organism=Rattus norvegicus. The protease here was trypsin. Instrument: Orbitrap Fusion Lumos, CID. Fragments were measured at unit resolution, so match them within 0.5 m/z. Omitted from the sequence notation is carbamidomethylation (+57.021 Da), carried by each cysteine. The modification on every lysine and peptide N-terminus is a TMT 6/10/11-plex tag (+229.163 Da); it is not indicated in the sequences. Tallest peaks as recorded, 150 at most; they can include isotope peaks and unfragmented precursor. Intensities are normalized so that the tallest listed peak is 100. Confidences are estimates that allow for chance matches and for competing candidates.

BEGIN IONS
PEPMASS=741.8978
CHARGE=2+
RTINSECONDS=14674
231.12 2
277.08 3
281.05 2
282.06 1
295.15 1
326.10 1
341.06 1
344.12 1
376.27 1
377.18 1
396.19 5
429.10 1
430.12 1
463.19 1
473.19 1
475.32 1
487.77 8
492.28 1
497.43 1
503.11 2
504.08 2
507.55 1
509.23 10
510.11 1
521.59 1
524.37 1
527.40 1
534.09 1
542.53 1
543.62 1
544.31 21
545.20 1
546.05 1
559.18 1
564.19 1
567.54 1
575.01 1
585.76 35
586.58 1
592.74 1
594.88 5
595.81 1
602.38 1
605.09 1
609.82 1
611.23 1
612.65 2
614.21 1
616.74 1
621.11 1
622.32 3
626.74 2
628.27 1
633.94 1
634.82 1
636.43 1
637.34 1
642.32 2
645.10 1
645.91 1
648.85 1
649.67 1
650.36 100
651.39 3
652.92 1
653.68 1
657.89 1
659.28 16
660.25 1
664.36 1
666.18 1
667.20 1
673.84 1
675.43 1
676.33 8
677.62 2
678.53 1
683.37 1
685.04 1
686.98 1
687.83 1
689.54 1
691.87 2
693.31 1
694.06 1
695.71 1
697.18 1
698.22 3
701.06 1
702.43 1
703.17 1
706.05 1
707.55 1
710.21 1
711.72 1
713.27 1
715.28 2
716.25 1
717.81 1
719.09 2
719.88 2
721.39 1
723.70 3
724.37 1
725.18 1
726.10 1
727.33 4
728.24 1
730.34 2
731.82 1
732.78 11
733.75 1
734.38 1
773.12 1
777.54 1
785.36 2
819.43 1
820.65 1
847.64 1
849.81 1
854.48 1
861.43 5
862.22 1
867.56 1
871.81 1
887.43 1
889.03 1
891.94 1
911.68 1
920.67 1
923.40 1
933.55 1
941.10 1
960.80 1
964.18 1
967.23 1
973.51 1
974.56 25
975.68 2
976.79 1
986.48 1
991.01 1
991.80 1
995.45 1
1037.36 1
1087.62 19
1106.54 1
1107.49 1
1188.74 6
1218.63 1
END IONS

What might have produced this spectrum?
EEPIYIITEF
P(correct): 0.99

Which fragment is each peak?
| m/z | ion |
|---|---|
| 974.56 | b6 |
| 1087.62 | b7 |
| 732.78 | prec-H2O²⁺ |
| 509.23 | y4 |
| 1188.74 | b8 |
| 396.19 | y3 |
| 861.43 | b5 |
| 622.32 | y5 |
| 277.08 | y2-H2O |
| 785.36 | y6 |
| 975.68 | b6 isotope |
| 510.11 | y4 isotope |

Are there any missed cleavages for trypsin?
Missed cleavages: none.

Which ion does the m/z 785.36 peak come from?
That peak, m/z 785.36, is y6: the last 6 residues (YIITEF), charge 1+.